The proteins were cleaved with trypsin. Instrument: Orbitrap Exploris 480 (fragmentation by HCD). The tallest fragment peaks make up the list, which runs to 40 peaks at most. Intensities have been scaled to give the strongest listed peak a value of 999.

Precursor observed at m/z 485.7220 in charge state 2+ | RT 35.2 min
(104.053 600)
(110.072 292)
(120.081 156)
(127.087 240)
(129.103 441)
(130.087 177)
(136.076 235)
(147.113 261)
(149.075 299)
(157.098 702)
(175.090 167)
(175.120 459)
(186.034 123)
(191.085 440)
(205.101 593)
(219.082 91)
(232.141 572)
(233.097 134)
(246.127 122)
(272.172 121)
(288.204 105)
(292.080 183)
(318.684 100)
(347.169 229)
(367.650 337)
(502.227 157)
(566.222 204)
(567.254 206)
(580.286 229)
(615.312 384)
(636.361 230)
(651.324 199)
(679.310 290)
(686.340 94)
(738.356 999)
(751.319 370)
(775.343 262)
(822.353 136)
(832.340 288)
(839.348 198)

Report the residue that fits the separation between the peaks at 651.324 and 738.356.
The gap amounts to 87.032; the matching residue is serine (S) at residue mass 87.032.

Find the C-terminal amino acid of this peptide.
Residue: arginine (R).

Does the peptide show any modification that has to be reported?
No modifications to list.

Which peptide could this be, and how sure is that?
TMSASGNFR (confidence 0.90)

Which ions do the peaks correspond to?
104.053 [imm. M]; 120.081 [imm. F]; 175.120 [y1]; 205.101 [a2]; 233.097 [b2]; 580.286 [y5]; 651.324 [y6]; 738.356 [y7]